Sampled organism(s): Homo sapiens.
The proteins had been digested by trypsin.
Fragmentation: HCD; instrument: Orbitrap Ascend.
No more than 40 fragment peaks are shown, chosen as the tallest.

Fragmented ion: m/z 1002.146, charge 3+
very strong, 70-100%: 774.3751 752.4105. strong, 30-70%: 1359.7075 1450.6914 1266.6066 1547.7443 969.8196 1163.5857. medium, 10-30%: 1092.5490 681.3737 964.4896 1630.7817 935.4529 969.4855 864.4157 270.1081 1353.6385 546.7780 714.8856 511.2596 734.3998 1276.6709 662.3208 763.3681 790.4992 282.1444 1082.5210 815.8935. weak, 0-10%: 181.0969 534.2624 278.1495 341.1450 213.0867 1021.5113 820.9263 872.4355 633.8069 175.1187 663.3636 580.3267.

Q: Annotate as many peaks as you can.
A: 175.1187: y1 +R, 534.2624: y5, 662.3208: y7 +GA, 763.3681: y8 +T, 864.4157: y9 +T, 935.4529: y10 +A, 1082.5210: y11 +F, 1266.6066: y13 +PS, 633.8069: y13++, 1353.6385: y14 +S, 1450.6914: y15 +P, 1547.7443: y16 +P, 774.3751: y16++, 580.3267: b3 +(tmtpro)-STS, 681.3737: b4 +T, 752.4105: b5 +A, 964.4896: b7 +PD, 1021.5113: b8 +G, 1092.5490: b9 +A, 1163.5857: b10 +A, 1276.6709: b11 +L, 1630.7817: y17-H3PO4, 815.8935: y17-H3PO4++, 872.4355: y18-H3PO4++, 663.3636: b4-H2O, 734.3998: b5-H2O, 1359.7075: b12-H3PO4, 969.4855: prec-H3PO4+++, 213.0867: internal-PD, 270.1081: internal-PDG, 282.1444: internal-PPS, 341.1450: internal-APDG, 969.8196: prec-H3PO4+++ M+1

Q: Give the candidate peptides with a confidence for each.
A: (tmtpro)-STSTAPDGAALT(ph)PPSPSFATTGASSANR, firm, 99%

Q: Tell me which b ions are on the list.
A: b3, b4, b5, b7, b8, b9, b10 and b11.

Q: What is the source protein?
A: Nuclear factor 1 X-type (NFIX, Q14938), residues 452 to 479.